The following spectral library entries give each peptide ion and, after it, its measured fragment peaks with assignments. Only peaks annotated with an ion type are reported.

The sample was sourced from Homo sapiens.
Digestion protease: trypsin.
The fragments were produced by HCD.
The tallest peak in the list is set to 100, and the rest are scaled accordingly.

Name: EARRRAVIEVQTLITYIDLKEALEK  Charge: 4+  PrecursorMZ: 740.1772
129.103 58 y1-H2O
130.087 22 y1-NH3
136.076 52 immonium Y
147.113 25 y1
215.140 8 internal-TL
237.124 20 internal-TY-CO
258.146 21 y2-H2O
265.119 9 internal-TY
276.157 14 y2
415.753 22 y7 2+
436.920 8 b11 3+
460.277 17 y4
470.605 24 b12 3+
541.316 18 b9 2+
545.996 8 b14 3+
571.312 16 y5-H2O
579.680 15 b15 3+
589.323 36 y5
611.341 9 y10 2+
646.375 8 b11-NH3 2+
654.885 25 b11 2+
696.398 100 b12-H2O 2+
710.071 9 b18 3+
710.407 14 b18 3+ isotope
717.417 34 y6
735.920 22 prec-NH3 4+
736.176 24 prec-NH3 4+ isotope
753.436 24 b13-NH3 2+
761.949 70 b13 2+
818.484 18 b14 2+
818.992 23 b14 2+ isotope
830.501 21 y7
860.011 50 b15-H2O 2+
945.528 64 y8
950.544 32 b16 2+
1055.597 9 b18-H2O 2+
1056.091 20 b18-NH3 2+
1058.617 39 y9
1064.604 28 b18 2+
1221.678 23 y10
1322.719 19 y11
1323.728 19 y11 isotope
Estimated probability: 0.99

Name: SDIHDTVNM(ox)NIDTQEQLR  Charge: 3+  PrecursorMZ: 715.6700
110.071 1 immonium H
175.119 11 y1
229.117 2 internal-DI
262.086 8 internal-NM(ox)
288.203 8 y2
376.127 3 internal-NM(ox)N
399.232 3 y3-NH3
416.261 3 y3
453.205 3 b4
506.213 2 b9-H2O 2+
506.704 3 b9-NH3 2+
515.220 17 b9 2+
545.304 13 y4
563.728 4 b10-NH3 2+
568.235 5 b5
572.240 10 b10 2+
651.275 3 b6-H2O
669.282 10 b6
673.360 19 y5
750.341 10 b7-H2O
768.354 13 b7
774.408 26 y6
871.420 15 y7-H2O
882.390 19 b8
889.435 100 y7
1002.519 11 y8
1029.427 9 b9
1116.569 4 y9
1143.474 12 b10
Estimated probability: 0.90

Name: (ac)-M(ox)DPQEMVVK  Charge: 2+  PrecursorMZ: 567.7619
101.071 12 immonium Q
102.055 23 immonium E
129.102 27 y1-H2O
130.086 21 y1-NH3
147.113 37 y1
162.058 10 a1
185.092 5 internal-DP-CO
190.053 100 b1
213.087 9 internal-DP
226.118 16 internal-PQ
241.082 12 b2-CH4SO
246.181 14 y2
305.080 10 b2
341.145 5 internal-DPQ
345.249 6 y3
355.161 10 internal-PQE
415.726 25 y7 2+
470.187 11 internal-DPQE
476.289 10 y4
486.201 10 internal-PQEM
535.763 5 prec-CH4SO 2+
585.270 13 internal-PQEMV
605.333 11 y5
684.342 5 internal-PQEMVV
716.367 5 y6-NH3
733.393 9 y6
830.444 51 y7
945.471 36 y8
Estimated probability: 0.99

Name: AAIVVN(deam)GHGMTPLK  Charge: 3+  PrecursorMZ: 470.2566
110.071 5 immonium H
115.087 33 a2
129.102 21 y1-H2O
130.086 16 y1-NH3
143.082 28 b2
147.113 19 y1
157.133 16 internal-AI-CO
171.149 23 internal-VV-CO
183.149 4 internal-PL-CO
185.129 11 internal-AI
185.165 39 internal-IV-CO
199.144 12 internal-VV
211.144 11 internal-PL
213.159 25 internal-IV
256.164 21 b3
284.194 3 internal-AIV
357.250 16 y3
392.213 11 y7 2+
420.722 21 y8 2+
458.295 6 y4
478.236 77 y9 2+
518.765 13 y10-H2O 2+
527.770 100 y10 2+
568.296 11 y11-H2O 2+
577.306 39 y11 2+
633.846 5 y12 2+
646.358 17 y6
783.420 10 y7
840.436 5 y8
955.465 62 y9
1054.538 21 y10
Estimated probability: 0.99